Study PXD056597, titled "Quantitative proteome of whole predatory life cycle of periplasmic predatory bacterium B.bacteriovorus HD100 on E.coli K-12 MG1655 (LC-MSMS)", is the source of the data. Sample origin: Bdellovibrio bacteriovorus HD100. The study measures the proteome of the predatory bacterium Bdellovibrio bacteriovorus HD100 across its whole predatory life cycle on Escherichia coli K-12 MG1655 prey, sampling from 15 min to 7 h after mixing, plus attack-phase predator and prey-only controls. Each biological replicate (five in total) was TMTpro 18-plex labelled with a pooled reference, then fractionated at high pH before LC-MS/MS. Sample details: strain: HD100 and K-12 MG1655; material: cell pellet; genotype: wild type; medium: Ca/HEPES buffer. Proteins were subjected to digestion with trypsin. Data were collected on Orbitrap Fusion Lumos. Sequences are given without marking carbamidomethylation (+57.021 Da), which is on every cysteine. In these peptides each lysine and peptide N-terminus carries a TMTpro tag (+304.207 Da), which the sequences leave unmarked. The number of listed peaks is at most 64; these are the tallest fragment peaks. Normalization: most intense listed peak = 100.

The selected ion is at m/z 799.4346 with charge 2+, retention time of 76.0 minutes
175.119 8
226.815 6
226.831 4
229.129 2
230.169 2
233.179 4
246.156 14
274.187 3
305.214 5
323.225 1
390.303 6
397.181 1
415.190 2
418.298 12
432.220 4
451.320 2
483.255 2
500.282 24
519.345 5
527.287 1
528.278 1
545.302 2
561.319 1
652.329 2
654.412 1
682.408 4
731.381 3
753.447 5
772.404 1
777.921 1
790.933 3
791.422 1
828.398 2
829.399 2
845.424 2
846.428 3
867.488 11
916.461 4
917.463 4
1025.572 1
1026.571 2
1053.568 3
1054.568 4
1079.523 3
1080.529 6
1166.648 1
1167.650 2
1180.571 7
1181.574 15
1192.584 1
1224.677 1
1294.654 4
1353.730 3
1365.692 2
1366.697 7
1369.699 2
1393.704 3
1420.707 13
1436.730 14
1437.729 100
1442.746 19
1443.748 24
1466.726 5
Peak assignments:
m/z 175.119: y1
m/z 229.129: y2-NH3
m/z 246.156: y2
m/z 305.214: intact tag
m/z 390.303: a1
m/z 415.190: y4-NH3
m/z 418.298: b1
m/z 432.220: y4
m/z 519.345: b2
m/z 527.287: y5-H2O
m/z 528.278: y5-NH3
m/z 545.302: y5
m/z 654.412: a3
m/z 682.408: b3
m/z 731.381: y6
m/z 753.447: b4
m/z 828.398: y7-NH3
m/z 845.424: y7
m/z 867.488: b5
m/z 916.461: y8
m/z 917.463: y8+i
m/z 1025.572: a6
m/z 1053.568: b6
m/z 1079.523: y9
m/z 1166.648: b7
m/z 1180.571: y10
Top candidate: LTYANWIGEAR (near certain)
Chemical formula: C67[13C]7H113N17[15N]2O20
Theoretical neutral mass: 1596.8585 Da
Share of listed intensity explained: 28%
Bond coverage: 9 of 10
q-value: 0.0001
From protein: Uncharacterized protein (Bd3702, Q6MH56)
Protein positions: 413-423
Taxon: Bdellovibrio bacteriovorus
Measured neutral mass: 1596.855 Da